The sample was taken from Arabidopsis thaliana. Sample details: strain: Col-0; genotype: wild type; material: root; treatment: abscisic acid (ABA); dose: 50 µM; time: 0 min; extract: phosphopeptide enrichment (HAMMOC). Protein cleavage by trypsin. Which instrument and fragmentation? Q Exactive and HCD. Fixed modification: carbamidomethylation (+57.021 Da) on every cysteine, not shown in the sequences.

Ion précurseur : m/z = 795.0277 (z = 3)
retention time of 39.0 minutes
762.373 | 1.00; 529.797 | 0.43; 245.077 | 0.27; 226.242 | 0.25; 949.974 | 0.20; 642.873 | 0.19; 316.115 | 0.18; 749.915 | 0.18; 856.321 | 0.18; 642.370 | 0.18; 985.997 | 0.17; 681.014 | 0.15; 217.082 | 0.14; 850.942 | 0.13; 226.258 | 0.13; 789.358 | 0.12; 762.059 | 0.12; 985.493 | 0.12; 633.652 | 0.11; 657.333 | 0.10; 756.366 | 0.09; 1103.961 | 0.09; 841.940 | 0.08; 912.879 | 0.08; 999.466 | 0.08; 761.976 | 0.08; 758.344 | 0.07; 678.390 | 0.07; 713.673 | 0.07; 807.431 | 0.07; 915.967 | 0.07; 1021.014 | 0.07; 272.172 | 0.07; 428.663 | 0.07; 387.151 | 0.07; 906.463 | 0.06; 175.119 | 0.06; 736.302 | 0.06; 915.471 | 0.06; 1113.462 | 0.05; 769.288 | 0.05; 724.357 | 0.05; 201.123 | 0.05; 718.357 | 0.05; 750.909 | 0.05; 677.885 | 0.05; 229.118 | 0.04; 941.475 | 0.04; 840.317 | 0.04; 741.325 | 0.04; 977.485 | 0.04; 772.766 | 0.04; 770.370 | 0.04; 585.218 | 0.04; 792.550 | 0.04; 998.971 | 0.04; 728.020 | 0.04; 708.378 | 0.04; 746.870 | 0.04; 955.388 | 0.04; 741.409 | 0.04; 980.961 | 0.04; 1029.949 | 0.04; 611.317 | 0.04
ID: DEAASES[Phospho]DGSAPKPPRPPQPNR - possible, 50%; DEAAS[Phospho]ESDGSAPKPPRPPQPNR - possible, 50%
The peaks do not settle the modification site.
Precursor neutral mass: 2382.061 Da
Assignments (top candidate): 175.119 [y_1]; 217.082 [a_2]; 245.077 [b_2]; 316.115 [b_3]; 387.151 [b_4]; 529.797 [y_9++]; 585.218 [b_6-H2O]; 642.370 [y_11++]; 642.873 [y_11++ M+1]; 677.885 [y_12++]; 678.390 [y_12++ M+1]; 708.378 [y_6]; 713.673 [y_20+++]; 749.915 [y_14++]; 762.373 [precursor-H3PO4+++]; 789.358 [precursor-NH3+++]; 807.431 [y_15++]; 841.940 [y_16-H3PO4++]; 906.463 [y_17-H3PO4++]; 949.974 [y_18-H3PO4++]; 985.493 [y_19-H3PO4++]; 985.997 [y_19-H3PO4++ M+1]; 998.971 [y_18++]; 999.466 [y_18++ M+1]; 1021.014 [y_20-H3PO4++]